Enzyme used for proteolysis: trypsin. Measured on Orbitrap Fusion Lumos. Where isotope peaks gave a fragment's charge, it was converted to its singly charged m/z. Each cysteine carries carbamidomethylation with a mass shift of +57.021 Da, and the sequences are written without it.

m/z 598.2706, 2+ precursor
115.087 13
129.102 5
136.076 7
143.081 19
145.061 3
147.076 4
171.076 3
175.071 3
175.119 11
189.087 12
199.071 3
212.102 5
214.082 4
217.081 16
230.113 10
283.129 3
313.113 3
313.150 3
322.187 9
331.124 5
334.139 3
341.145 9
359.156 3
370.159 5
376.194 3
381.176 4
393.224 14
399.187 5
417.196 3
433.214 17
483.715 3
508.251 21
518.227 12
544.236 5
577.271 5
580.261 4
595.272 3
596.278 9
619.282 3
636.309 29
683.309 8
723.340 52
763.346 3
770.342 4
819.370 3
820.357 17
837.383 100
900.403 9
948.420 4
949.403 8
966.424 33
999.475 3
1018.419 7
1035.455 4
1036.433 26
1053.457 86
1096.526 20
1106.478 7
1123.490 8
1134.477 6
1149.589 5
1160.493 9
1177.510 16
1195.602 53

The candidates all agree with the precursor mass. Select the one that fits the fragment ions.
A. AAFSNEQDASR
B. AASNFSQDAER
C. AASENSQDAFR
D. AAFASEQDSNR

AASENSQDAFR, option C.

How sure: 0.99
Identified fragments: a2 at 115.087, b2 at 143.081, y1 at 175.119, int. SE-CO at 189.087, int. SE-H2O at 199.071, b3-H2O at 212.102, int. SE at 217.081, b3 at 230.113, int. SEN-H2O at 313.113, y2 at 322.187, int. SEN at 331.124, int. DAF at 334.139, b4-H2O at 341.145, b4 at 359.156, y3-NH3 at 376.194, y3 at 393.224, y8++ at 483.715, y4 at 508.251, y9-H2O++ at 518.227, y5-NH3 at 619.282, y5 at 636.309, y6 at 723.340, y7-H2O at 819.370, y7-NH3 at 820.357, y7 at 837.383, y8-H2O at 948.420, y8-NH3 at 949.403, y8 at 966.424, y9-H2O at 1035.455, y9-NH3 at 1036.433, y9 at 1053.457, y10-H2O at 1106.478